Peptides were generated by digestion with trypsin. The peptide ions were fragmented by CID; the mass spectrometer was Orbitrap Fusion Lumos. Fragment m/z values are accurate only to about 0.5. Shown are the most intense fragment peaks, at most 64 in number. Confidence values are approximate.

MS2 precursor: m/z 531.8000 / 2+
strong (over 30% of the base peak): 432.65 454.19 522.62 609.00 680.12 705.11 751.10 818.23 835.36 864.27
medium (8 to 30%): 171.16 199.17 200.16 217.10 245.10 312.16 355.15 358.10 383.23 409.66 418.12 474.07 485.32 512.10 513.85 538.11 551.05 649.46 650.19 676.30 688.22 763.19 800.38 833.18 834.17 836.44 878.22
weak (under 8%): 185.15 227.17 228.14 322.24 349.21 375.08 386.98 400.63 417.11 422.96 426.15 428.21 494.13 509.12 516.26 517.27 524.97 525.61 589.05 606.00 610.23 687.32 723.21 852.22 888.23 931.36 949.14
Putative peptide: VVLAAADTFR, near certain, 99%
Precursor mass error: -1.4 ppm | Cleavages seen: 8 of 9 | Precursor neutral mass: 1061.585 Da
What each peak is: 171.16 -> a2 | 199.17 -> b2 | 312.16 -> b3 | 322.24 -> y2 | 355.15 -> a4 | 383.23 -> b4 | 422.96 -> y3 | 426.15 -> a5 | 432.65 -> y8 2+ | 454.19 -> b5 | 522.62 -> p-H2O 2+ | 538.11 -> y4 | 609.00 -> y5 | 680.12 -> y6 | 723.21 -> b8-H2O | 751.10 -> y7 | 864.27 -> y8 | 888.23 -> b9